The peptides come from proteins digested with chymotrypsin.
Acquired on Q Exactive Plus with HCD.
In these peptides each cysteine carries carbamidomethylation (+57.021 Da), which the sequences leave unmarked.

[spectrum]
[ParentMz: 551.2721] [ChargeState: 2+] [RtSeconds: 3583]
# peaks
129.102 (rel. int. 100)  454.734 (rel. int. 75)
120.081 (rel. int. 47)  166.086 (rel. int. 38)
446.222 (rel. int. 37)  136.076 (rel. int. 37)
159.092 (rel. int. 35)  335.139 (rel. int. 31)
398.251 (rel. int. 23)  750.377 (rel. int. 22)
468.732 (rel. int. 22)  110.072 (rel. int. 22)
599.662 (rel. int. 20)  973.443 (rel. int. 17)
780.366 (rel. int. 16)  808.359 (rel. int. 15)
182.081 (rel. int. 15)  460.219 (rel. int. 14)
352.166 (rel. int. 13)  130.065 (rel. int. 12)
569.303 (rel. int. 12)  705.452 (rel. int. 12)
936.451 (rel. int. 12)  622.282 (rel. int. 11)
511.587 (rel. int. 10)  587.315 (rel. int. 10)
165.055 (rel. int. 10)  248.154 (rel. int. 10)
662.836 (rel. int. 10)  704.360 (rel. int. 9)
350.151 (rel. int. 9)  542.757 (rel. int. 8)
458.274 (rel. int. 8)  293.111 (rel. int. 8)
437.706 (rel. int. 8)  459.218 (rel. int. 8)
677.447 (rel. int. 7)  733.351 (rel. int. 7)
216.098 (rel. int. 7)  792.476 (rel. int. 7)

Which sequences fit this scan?
- KGGSKEYWF - 99%

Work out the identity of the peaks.
120.081 is Imm-F; 136.076 is Imm-Y; 159.092 is Imm-W; 166.086 is y1; 352.166 is y2; 458.274 is b5; 460.219 is b8-NH3²⁺; 468.732 is b8²⁺; 542.757 is p-NH3²⁺; 569.303 is b6-H2O; 587.315 is b6; 733.351 is b7-NH3; 750.377 is b7; 936.451 is b8; 973.443 is y8

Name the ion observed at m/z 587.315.
You are looking at b6 at m/z 587.315, which corresponds to the first 6 residues (KGGSKE), charge 1+.

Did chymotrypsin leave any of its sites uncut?
2 missed: after Y7 and W8.